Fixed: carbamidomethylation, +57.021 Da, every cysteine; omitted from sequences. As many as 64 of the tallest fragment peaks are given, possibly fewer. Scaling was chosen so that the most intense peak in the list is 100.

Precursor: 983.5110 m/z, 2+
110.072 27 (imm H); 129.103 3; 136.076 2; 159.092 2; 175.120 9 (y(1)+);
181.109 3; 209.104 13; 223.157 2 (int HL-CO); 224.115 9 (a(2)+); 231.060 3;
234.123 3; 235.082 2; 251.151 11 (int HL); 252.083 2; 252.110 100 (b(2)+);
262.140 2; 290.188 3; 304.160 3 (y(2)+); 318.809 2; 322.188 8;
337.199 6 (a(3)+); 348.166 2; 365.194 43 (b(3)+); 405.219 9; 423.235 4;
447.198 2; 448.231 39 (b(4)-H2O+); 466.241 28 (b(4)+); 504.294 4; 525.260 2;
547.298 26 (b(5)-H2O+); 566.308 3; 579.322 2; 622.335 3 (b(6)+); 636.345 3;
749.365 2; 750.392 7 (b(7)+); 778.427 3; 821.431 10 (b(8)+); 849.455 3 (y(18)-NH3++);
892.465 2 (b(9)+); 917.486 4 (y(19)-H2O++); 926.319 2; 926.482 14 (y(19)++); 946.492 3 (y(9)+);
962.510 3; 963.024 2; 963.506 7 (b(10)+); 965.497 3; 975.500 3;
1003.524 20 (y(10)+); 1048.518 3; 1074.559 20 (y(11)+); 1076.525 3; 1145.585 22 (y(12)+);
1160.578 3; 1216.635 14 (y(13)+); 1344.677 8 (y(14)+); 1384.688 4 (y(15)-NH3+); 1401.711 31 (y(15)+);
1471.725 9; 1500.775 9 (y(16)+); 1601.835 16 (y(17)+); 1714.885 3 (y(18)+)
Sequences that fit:
- [Carbamyl]-AHLTVGQAAAGGSGNLLTER | strong, 90%
Modified residues: carbamylation on the N-terminus
Precursor error: +2.4 ppm
Bond coverage: 13 of 19
Protein: Plakophilin-2 (PKP2, Q99959)
Protein's organism: Homo sapiens
Precursor neutral mass: 1965.007 Da
Order taken from the database: G12-T18

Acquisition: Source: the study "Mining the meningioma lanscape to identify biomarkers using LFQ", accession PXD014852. Biological source: Homo sapiens. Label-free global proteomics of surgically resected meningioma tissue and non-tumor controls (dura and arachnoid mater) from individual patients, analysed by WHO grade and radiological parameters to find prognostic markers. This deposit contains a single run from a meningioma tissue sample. Experimental condition: material: brain tumor tissue; clinical group: meningioma. The protease used was trypsin. Tandem mass spectra were obtained on Q Exactive by means of HCD fragmentation.